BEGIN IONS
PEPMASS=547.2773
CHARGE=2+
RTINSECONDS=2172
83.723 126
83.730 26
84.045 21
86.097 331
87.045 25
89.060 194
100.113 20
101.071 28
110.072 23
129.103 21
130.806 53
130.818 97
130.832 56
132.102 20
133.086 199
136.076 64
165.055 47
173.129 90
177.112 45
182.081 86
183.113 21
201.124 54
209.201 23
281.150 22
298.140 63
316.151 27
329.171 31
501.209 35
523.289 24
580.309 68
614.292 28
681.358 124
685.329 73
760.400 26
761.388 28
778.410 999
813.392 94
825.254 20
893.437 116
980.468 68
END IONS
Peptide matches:
- LSDPTYREL, probability 99%
Modifications: none
Chemical formula: C48H76N12O17
Calculated mass: 1092.5451 Da
Error: -4.7 ppm
Intensity explained: 60%
Protein match: Stress-induced-phosphoprotein 1 (STIP1, P31948)
Residues: 147-155
Species: Homo sapiens
Neutral mass: 1092.540 Da
Peaks accounted for: [(84.045, "Imm-E-H2O"), (86.097, "Imm-L/I"), (132.102, "y1"), (136.076, "Imm-Y"), (173.129, "a2"), (183.113, "b2-H2O"), (201.124, "b2"), (298.140, "b3-H2O"), (316.151, "b3"), (580.309, "y4"), (681.358, "y5"), (760.400, "y6-H2O"), (761.388, "y6-NH3"), (778.410, "y6"), (893.437, "y7"), (980.468, "y8")]

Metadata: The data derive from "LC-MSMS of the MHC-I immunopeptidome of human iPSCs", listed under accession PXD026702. Sample source (organism): Homo sapiens. Sample conditions: strain: hiPSC22; material: cells; treatment: untreated; extract: MHC class I immunoprecipitation (W6/32). Digestion: none; peptides measured without protease treatment. Mass spectrometer used: Q Exactive HF.